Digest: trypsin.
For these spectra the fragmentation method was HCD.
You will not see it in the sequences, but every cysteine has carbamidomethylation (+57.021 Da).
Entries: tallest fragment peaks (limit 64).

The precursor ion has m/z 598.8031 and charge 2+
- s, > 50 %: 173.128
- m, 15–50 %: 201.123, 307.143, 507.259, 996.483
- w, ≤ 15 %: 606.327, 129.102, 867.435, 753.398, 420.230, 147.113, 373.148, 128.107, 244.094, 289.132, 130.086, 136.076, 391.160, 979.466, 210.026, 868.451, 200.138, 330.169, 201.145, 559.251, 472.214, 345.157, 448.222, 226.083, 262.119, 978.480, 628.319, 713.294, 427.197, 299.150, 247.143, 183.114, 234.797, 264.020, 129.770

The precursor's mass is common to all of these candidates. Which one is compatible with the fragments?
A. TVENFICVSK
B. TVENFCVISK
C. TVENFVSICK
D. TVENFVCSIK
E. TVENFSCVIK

C; TVENFVSICK.

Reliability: 0.99
Labelled peaks: y1 +K at 147.113 | y2 +C at 307.143 | y3 +I at 420.230 | y4 +S at 507.259 | y5 +V at 606.327 | y6 +F at 753.398 | y7 +N at 867.435 | y8 +E at 996.483 | b2 +TV at 201.123 | b3 +E at 330.169 | y1-H2O at 129.102 | y1-NH3 at 130.086 | y2-H2O at 289.132 | y8-H2O at 978.480 | y8-NH3 at 979.466 | b2-H2O at 183.114 | a2 at 173.128 | EN-H2O internal at 226.083 | EN internal at 244.094 | FV internal at 247.143 | NF internal at 262.119 | ENF-H2O internal at 373.148 | ENF internal at 391.160 | NFVS internal at 448.222